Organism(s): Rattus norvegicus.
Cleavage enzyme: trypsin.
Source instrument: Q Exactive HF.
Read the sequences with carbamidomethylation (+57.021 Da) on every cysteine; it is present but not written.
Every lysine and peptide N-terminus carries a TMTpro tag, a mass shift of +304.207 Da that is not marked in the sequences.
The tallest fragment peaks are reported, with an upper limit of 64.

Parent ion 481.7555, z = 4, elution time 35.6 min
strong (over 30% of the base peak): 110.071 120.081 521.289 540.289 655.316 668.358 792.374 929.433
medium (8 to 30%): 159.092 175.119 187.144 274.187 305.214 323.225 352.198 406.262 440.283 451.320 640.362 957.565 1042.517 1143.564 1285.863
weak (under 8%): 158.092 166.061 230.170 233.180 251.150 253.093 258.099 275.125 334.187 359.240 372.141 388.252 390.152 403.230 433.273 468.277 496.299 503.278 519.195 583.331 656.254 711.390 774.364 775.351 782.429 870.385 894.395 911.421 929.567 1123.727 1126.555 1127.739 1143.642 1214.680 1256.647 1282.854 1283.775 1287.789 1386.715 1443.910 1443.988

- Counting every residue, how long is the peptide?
  13 residues.

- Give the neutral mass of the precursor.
  That works out to 1922.993 Da: (m/z − 1.00728) × 4.

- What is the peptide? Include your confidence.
  TDFLTLHHDHEVR, secure

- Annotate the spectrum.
  imm. H (110.071), imm. F (120.081), y1-17 (158.092), y1 (175.119), int LH (251.150), int HD (253.093), y2 (274.187), int HH (275.125), whole tag (305.214), int TLH-18 (334.187), int TLH (352.198), int HHD (390.152), y3 (403.230), b1 (406.262), b2-18 (503.278), int HDHE (519.195), b2 (521.289), y4 (540.289), a3 (640.362), y5 (655.316), b3 (668.358), y6-18 (774.364), y6-17 (775.351), y6 (792.374), y7-18 (911.421), y7 (929.433), y8 (1042.517), y9 (1143.564), y10 (1256.647)

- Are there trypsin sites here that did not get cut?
  There are none.

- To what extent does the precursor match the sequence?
  The deviation from the calculated m/z of 481.7554 is +0.3 ppm.

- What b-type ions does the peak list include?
  b1, b2 and b3.